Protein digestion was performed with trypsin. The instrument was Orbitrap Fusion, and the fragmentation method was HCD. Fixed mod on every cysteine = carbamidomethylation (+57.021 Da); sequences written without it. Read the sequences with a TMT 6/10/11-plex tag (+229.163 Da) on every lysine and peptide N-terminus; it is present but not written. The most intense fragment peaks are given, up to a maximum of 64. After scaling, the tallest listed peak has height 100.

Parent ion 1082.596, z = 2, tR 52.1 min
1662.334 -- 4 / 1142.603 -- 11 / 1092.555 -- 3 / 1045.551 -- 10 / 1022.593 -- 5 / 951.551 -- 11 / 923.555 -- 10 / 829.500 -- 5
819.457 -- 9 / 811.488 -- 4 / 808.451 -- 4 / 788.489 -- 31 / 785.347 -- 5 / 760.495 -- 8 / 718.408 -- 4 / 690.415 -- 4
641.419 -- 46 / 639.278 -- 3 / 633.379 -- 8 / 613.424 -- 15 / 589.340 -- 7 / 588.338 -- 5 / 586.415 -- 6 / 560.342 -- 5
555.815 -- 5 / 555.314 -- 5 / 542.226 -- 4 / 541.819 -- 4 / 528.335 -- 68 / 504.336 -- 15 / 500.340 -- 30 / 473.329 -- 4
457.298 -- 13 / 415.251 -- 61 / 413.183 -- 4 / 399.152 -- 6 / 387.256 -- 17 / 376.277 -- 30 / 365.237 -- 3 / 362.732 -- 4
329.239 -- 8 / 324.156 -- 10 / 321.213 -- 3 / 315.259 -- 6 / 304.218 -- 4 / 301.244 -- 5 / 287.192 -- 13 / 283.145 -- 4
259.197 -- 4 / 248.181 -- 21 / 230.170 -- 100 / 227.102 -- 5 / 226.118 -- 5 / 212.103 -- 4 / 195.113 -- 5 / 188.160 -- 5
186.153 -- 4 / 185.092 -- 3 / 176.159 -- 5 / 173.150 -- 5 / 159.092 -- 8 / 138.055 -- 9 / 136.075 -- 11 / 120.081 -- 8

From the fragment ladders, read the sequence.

Converting the precursor at m/z 1082.596 (2+) to neutral mass gives 2163.177 Da.

Starting from water plus a proton (19.018), the y series reads from the C-terminus:
y1 376.277: +357.259 = K(+229.16)
y2 504.336: +128.059 = Q
y3 633.379: +129.043 = E
y4 819.457: +186.078 = W
y6 1045.551: +226.094 = a gap that may be E + P (this step gives no order)
y7 1142.603: +97.052 = P
Between the last y ion and the whole peptide (MH+): 1021.58 = an unresolved gap

Here is the b series, read from the N-terminus and starting from a proton (1.007):
b1 287.192: +286.185 = G with the terminal +229.16
b2 415.251: +128.059 = Q
b3 528.335: +113.084 = L/I
b4 641.419: +113.084 = L/I
b5 788.489: +147.070 = F
b6 951.551: +163.062 = Y
b7 1022.593: +71.042 = A

The steps fix GQLLFYAP<gap 226.094>WEQK, where a mass stands for residues that they leave open. Each L may be isoleucine.

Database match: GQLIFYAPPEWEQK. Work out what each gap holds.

226.094 Da is PE, whose residues add up to 226.095.
Peptide mass: 2163.177 Da (calculated).

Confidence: high
Ions assigned: 120.081 imm. F, 136.075 imm. Y, 159.092 imm. W, 195.113 PP internal, 227.102 PE internal, 230.170 cleaved tag, 259.197 a1, 287.192 b1, 324.156 PPE internal, 376.277 y1, 387.256 a2, 413.183 PEW internal, 415.251 b2, 500.340 a3, 504.336 y2, 528.335 b3, 542.226 PEWE internal, 613.424 a4, 633.379 y3, 639.278 PPEWE internal, 641.419 b4, 760.495 a5, 788.489 b5, 819.457 y4, 923.555 a6, 951.551 b6, 1022.593 b7, 1045.551 y6, 1142.603 y7